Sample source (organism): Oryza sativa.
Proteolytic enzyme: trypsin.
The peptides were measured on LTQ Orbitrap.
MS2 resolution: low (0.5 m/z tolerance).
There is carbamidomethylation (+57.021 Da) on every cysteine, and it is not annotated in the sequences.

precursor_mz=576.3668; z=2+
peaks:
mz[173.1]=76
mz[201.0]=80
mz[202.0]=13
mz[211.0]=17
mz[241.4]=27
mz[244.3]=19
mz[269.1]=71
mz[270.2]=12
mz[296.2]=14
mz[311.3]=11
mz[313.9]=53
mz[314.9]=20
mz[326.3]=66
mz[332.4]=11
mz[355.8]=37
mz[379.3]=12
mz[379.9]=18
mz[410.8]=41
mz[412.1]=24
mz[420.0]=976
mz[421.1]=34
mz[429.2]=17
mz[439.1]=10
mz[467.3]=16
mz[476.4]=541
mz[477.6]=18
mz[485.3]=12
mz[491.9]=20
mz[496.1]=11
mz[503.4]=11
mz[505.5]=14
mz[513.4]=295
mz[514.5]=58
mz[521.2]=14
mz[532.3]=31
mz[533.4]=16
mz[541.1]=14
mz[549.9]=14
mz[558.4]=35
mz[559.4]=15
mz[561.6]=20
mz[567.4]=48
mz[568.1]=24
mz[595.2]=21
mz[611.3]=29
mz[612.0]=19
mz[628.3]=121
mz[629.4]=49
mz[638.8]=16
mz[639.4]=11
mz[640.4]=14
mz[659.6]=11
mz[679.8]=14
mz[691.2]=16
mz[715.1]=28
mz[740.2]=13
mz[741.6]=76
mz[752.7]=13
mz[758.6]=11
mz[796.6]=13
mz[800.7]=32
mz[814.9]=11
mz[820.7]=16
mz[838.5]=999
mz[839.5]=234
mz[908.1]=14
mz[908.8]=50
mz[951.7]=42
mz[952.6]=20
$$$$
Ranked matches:
- SLLPLDLRPK [99%]
Modified residues: none; Formula: C53H94N14O14; Calculated mass: 1150.7074 Da; Error: +10.1 ppm; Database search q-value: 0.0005
Interpreted peaks: 173.1 = a2, 201.0 = b2, 420.0 = y7++, 476.4 = y8++, 513.4 = y4, 514.5 = y4 M+1, 567.4 = precursor-H2O++, 628.3 = y5, 629.4 = y5 M+1, 741.6 = y6, 838.5 = y7, 839.5 = y7 M+1, 951.7 = y8, 952.6 = y8 M+1